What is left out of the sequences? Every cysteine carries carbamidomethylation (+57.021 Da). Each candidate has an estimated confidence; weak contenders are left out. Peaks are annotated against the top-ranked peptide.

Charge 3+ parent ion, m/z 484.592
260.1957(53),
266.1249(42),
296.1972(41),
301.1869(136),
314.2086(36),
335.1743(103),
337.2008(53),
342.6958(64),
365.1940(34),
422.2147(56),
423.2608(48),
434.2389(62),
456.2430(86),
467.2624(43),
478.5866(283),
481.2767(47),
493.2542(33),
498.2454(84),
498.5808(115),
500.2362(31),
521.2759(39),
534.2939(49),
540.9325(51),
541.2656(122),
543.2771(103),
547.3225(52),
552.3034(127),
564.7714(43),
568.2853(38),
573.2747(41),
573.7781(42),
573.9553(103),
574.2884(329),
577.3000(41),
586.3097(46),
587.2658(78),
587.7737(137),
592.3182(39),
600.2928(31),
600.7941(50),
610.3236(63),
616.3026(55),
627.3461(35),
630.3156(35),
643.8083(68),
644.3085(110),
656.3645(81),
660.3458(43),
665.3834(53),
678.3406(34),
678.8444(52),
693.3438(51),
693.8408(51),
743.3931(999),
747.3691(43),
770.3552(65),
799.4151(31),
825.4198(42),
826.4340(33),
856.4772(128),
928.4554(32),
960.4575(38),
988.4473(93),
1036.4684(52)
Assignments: 260.1957 y2, 423.2608 y3, 478.5866 precursor-H2O+++, 481.2767 b5-NH3, 534.2939 y4-H2O, 552.3034 y4, 577.3000 y9++, 610.3236 b6-NH3, 627.3461 b6, 665.3834 y5, 770.3552 b7-NH3, 825.4198 y6
First choice: QGLKAECLEYIK
Estimated confidence: secure, 99%
Share of listed intensity explained: 17% | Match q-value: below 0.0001 | Protein: MbtH-like domain protein (MXAN_3118, Q1D7Q2) | Taxon: Myxococcus xanthus | Measured neutral mass: 1450.754 Da | Residues the ladder does not order: Q1-L3, K4-E6, I11-K12
Likely also present: IISLSPDPK (2+), giving 314.2086 b3, 456.2430 y4, 543.2771 y5, 656.3645 y6, 743.3931 y7, 856.4772 y8

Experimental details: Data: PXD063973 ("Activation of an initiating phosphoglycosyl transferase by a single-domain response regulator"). Organism: Myxococcus xanthus DK 1622. The sample was digested using trypsin. MS2 spectra: HCD, acquired on Orbitrap Exploris 480.